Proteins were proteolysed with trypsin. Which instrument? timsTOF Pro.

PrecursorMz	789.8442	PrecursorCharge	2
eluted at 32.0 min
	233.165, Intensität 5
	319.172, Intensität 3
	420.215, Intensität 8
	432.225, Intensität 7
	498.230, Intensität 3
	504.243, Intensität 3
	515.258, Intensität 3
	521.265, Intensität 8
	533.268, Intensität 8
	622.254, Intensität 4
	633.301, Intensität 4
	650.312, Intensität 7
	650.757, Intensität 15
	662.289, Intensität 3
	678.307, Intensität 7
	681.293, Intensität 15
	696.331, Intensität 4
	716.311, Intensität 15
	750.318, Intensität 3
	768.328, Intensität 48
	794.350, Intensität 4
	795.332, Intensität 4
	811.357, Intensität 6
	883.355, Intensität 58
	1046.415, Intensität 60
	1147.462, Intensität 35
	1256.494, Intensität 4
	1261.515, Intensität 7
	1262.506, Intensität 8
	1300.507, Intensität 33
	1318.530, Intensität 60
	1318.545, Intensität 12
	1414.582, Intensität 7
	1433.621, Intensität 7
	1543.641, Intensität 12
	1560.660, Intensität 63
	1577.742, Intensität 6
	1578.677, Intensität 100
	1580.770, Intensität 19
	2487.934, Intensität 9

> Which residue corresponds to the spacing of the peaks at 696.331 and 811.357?
With a residue mass of 115.027, aspartate (D) matches the gap of 115.026.

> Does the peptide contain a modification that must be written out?
Yes, it bears carbamidomethylation on C9.

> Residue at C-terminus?
The residue is arginine (R).

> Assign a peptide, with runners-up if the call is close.
FLGNTYDSC(cam)TTSGR - 99%

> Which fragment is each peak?
1578.677 is prec, 1046.415 is y9, 1318.530 is y12, 883.355 is y8, 768.328 is y7, 1147.462 is y10, 1300.507 is y12-H2O, 650.757 is y12-H2O^2+, 681.293 is y6, 716.311 is y13^2+, 521.265 is y5, 533.268 is b5, 420.215 is y4, 1414.582 is y13-NH3, 432.225 is b4, 1261.515 is y11, 811.357 is b7, 233.165 is a2, 622.254 is y11-H2O^2+, 696.331 is b6, 750.318 is y7-H2O, 515.258 is b5-H2O, 319.172 is y3, 504.243 is y5-NH3

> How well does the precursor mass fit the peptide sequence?
The m/z should be 789.8463 in theory, so the error is -2.6 ppm.

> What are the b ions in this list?
b4, b5, b6 and b7.